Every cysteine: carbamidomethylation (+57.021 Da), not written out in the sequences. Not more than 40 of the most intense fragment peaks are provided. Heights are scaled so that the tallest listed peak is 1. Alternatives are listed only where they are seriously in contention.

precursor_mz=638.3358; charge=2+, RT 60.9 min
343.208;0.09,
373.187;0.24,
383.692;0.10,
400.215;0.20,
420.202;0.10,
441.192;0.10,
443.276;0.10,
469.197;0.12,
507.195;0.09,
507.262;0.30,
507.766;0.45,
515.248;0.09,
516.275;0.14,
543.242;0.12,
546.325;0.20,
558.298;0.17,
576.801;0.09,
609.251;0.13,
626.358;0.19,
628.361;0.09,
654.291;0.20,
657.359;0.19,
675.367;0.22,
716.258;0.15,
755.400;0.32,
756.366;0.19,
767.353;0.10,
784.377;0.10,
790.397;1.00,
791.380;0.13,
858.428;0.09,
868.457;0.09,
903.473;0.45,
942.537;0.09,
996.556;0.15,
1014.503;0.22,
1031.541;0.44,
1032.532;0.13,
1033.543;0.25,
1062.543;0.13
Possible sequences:
- MIQIDEANITK 99%
PTMs: none; Elemental formula: C54H94N14O19S; Calculated monoisotopic mass: 1274.6540 Da; Precursor error: +2.4 ppm; Intensity explained: 50%; Backbone bonds with an ion: 5 of 10; From protein: Abhydrolase domain-containing protein C22H12.03 (SPAC22H12.03, O94437); Protein's organism: Schizosaccharomyces pombe; Measured neutral mass: 1274.657 Da
Ions assigned:
343.208;0.09 (none),
373.187;0.24 (b3),
383.692;0.10 (none),
400.215;0.20 (none),
420.202;0.10 (none),
441.192;0.10 (none),
443.276;0.10 (none),
469.197;0.12 (none),
507.195;0.09 (none),
507.262;0.30 (y9-18^2),
507.766;0.45 (y9-17^2),
515.248;0.09 (none),
516.275;0.14 (y9^2),
543.242;0.12 (none),
546.325;0.20 (y5),
558.298;0.17 (none),
576.801;0.09 (none),
609.251;0.13 (none),
626.358;0.19 (none),
628.361;0.09 (none),
654.291;0.20 (none),
657.359;0.19 (y6-18),
675.367;0.22 (y6),
716.258;0.15 (none),
755.400;0.32 (none),
756.366;0.19 (none),
767.353;0.10 (none),
784.377;0.10 (none),
790.397;1.00 (y7),
791.380;0.13 (none),
858.428;0.09 (none),
868.457;0.09 (none),
903.473;0.45 (y8),
942.537;0.09 (none),
996.556;0.15 (none),
1014.503;0.22 (y9-17),
1031.541;0.44 (y9),
1032.532;0.13 (none),
1033.543;0.25 (none),
1062.543;0.13 (none)

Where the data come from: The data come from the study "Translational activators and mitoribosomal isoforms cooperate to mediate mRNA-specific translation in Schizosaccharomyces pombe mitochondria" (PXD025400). Sampled organism(s): Schizosaccharomyces pombe 927. Sample details: material: mitochondria; extract: anti-cMyc immunoprecipitate. Protease: trypsin. Instrument used: timsTOF Pro.